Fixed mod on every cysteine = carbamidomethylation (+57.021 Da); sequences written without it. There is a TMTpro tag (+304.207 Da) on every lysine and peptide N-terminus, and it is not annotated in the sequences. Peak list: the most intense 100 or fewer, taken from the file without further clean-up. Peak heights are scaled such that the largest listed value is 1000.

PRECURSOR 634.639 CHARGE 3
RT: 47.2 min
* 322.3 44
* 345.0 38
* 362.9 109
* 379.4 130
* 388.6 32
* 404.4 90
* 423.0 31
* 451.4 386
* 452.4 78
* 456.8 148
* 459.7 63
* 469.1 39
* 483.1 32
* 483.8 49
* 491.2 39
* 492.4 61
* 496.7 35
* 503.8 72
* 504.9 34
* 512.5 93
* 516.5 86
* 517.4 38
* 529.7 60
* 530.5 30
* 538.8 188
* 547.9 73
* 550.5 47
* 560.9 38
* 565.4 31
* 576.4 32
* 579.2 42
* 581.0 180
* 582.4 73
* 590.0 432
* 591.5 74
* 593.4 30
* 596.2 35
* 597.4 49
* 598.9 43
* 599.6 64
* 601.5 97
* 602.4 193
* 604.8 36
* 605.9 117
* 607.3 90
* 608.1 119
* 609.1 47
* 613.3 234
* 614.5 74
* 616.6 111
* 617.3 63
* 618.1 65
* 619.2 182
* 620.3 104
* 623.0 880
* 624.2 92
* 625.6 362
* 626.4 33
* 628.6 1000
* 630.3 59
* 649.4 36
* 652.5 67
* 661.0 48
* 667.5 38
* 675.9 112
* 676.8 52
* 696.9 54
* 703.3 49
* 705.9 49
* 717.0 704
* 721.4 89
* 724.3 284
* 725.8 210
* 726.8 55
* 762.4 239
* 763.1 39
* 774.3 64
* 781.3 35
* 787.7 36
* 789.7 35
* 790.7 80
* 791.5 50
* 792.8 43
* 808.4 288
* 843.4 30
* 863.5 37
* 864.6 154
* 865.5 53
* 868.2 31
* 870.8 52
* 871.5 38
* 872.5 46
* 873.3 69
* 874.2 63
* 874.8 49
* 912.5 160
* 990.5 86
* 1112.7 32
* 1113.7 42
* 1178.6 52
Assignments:
mz,ion
322.3,y2 +FR
379.4,y3 +G
492.4,y4 +L
721.4,y6 +DN
808.4,y7 +S
1178.6,y11
590.0,y11++
725.8,y14++ +GNT
724.3,b4
362.9,b4++
512.5,b7++ +PDS
762.4,b12++
790.7,b13++ +G
864.6,b14++ +F
581.0,y11-H2O++
717.0,y14-H2O++
538.8,b8-H2O++
628.6,precursor-H2O+++
Peptide matches: {"M[Oxidation]GNTPDSASDNLGFR": "very high, 99%"}
Mods: oxidation on M1; Calculated mass: 1900.8910 Da; Matched intensity: 40%; Backbone bonds with an ion: 9 of 14; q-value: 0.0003; Species: Homo sapiens; Order not shown by the fragments: G2-T4, P5-S7, D10-N11

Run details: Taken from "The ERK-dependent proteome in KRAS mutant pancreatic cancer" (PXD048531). Sample source (organism): Homo sapiens. The study maps ERK-dependent protein and phosphosite changes in KRAS mutant pancreatic cancer cell lines treated with the selective ERK1/2 inhibitor SCH772984 or DMSO for 1 and 24 h. Each cell line forms one TMTpro 16-plex set (quadruplicates per condition and time), fractionated by high-pH reversed phase and analysed for global proteome and Fe-NTA/TiO2-enriched phosphoproteome. Conditions of this sample: material: cultured cells; health: pancreatic ductal adenocarcinoma (KRAS mutant); extract: total peptides (global proteome); multiplexed conditions: SCH772984 1 uM vs vehicle (DMSO), 1 h and 24 h; fraction: 8. The protease here was trypsin. MS2 spectra: CID, acquired on Orbitrap Fusion Lumos. Fragments were measured at unit resolution, so match them within 0.5 m/z.